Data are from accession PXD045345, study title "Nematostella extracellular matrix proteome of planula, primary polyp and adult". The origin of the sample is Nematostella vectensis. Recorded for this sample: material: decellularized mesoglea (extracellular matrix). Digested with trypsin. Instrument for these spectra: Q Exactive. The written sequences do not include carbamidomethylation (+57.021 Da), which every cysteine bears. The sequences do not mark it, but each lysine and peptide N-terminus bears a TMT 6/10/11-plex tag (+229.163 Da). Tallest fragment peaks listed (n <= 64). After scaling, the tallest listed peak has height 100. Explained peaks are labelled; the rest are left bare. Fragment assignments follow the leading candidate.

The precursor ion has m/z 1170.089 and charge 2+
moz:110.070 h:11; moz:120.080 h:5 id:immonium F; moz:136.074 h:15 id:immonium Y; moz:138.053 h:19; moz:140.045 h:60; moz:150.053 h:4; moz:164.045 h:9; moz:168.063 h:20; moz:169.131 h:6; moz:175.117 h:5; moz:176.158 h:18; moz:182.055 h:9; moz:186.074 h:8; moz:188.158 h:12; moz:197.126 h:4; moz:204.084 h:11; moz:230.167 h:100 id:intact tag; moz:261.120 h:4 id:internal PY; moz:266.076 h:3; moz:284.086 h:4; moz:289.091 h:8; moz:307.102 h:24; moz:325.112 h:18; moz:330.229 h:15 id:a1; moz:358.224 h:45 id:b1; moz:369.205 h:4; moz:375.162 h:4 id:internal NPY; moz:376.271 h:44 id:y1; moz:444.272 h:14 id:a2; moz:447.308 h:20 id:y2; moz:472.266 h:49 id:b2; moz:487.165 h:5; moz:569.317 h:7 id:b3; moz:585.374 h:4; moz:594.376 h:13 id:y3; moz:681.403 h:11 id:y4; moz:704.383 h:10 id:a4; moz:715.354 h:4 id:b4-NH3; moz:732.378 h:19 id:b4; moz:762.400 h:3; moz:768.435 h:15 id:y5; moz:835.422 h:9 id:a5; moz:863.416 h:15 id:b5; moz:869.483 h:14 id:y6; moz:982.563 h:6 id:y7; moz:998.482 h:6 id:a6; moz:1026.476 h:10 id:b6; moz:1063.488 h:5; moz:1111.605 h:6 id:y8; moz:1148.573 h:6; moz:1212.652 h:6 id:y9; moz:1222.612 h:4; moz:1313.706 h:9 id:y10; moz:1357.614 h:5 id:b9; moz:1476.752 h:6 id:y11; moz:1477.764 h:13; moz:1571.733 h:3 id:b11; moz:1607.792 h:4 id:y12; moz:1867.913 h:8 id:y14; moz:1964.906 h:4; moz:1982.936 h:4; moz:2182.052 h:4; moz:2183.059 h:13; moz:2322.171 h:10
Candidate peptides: {"QNPYMYTTELTSSFAK": 0.90}
Modifications: only the fixed ones
Molecular formula: C100[13C]8H165N21[15N]2O32S
Calculated mass: 2338.1921 Da
Share of listed intensity explained: 60%
Bond coverage: 15 of 15
Stretches of unproven order: none